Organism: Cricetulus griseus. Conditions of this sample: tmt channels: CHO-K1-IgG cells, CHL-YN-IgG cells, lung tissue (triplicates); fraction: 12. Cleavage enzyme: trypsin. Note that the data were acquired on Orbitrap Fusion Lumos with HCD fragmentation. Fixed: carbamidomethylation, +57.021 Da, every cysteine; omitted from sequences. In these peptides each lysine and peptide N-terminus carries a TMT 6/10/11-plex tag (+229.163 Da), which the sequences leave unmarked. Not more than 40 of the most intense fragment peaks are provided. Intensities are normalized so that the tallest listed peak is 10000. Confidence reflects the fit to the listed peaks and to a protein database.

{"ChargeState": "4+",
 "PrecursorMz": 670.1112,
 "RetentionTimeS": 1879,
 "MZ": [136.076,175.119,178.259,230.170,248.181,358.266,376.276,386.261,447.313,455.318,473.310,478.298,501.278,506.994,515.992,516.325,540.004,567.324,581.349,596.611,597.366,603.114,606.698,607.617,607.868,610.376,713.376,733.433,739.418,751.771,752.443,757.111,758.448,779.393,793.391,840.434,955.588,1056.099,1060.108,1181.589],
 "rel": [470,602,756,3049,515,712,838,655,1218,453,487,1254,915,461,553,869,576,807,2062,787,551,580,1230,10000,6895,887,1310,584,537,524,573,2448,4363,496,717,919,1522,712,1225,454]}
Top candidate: KGVTECYECHPKPTQR [90%]
Formula: C107[13C]12H192N29[15N]3O33S2
Precursor mass error: +2.7 ppm
Matched intensity: 20%
Bond coverage: 6 of 15
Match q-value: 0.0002
Precursor neutral mass: 2676.416 Da
Peak assignments:
- 136.076: Imm-Y
- 175.119: y1
- 230.170: intact tag
- 478.298: y6^2
- 501.278: y4
- 567.324: b6^2
- 713.376: b8^2
- 793.391: b9^2
- 955.588: y6